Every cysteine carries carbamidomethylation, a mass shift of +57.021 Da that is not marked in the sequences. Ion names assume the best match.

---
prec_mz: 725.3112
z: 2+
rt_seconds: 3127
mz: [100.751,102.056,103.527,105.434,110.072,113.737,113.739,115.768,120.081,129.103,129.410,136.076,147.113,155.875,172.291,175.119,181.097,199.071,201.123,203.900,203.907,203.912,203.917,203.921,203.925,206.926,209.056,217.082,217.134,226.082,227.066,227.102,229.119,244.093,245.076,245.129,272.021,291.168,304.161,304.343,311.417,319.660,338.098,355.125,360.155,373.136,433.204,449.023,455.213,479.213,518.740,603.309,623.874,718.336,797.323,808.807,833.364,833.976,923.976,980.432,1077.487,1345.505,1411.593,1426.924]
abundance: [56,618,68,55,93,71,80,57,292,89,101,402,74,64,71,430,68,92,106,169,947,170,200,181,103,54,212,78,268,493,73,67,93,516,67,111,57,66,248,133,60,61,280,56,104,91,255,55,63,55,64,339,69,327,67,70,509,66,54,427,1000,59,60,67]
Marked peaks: 175.119 = y1 +R, 304.161 = y2 +E, 433.204 = y3 +E, 603.309 = y5 +AV, 718.336 = y6 +D, 833.364 = y7 +D, 980.432 = y8 +F, 1077.487 = y9 +P, 244.093 = b2 +EN, 373.136 = b3 +E, 226.082 = b2-H2O, 227.066 = b2-NH3, 355.125 = b3-H2O, 102.056 = a1, 201.123 = VE-CO internal, 217.134 = PF-CO internal, 227.102 = EP internal, 229.119 = VE internal, 245.129 = PF internal, 360.155 = PFD internal, 120.081 = immonium F
Leading candidate: ENEPFDDAVEER [0.99]
PTMs: none
Chemical formula: C60H88N16O26
Bond coverage: 9 of 11
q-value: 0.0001
Residues whose order the peaks leave open: E1-N2, A8-V9

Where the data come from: The protease here was trypsin. Which instrument? Q Exactive.